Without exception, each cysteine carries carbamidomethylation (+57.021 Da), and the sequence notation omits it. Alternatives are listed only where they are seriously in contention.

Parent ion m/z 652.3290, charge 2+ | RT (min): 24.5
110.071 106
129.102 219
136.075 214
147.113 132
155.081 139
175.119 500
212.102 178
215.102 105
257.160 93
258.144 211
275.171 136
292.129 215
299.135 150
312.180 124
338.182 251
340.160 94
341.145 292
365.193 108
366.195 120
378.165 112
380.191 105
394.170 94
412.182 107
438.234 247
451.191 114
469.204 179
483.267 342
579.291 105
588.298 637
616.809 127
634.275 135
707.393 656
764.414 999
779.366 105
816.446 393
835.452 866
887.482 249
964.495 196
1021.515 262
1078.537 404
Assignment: AGPGGEAGPGGALHR
Confidence: 99%
Modifications: none
Formula: C54H86N20O18
Calculated mass: 1302.6429 Da
Precursor mass error: +0.4 ppm
Share of listed intensity explained: 62%
Cleavages seen: 10 of 14
From protein: Zinc finger protein 219 (ZNF219, Q9P2Y4)
Protein positions: 633-647
Protein's organism: Homo sapiens
Ions assigned: imm. H at 110.071 | int GP at 155.081 | y1 at 175.119 | int GPG at 212.102 | y2 at 312.180 | b5 at 340.160 | int PGGE at 341.145 | int PGGEA at 412.182 | b6-H2O at 451.191 | b6 at 469.204 | y13-H2O 2+ at 579.291 | y13 2+ at 588.298 | y14 2+ at 616.809 | y7 at 707.393 | y8 at 764.414 | y9 at 835.452 | y10 at 964.495 | y11 at 1021.515 | y12 at 1078.537

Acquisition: Biological source: Homo sapiens. Experimental condition: clinical group: histologically normal; time: adult; material: retina; extract: basic reversed-phase peptide fractionation; method: basic reversed-phase fractionation, LTQ Orbitrap Elite; fraction: 19. Enzymatic digestion was performed using trypsin. MS2 fragmentation method: HCD.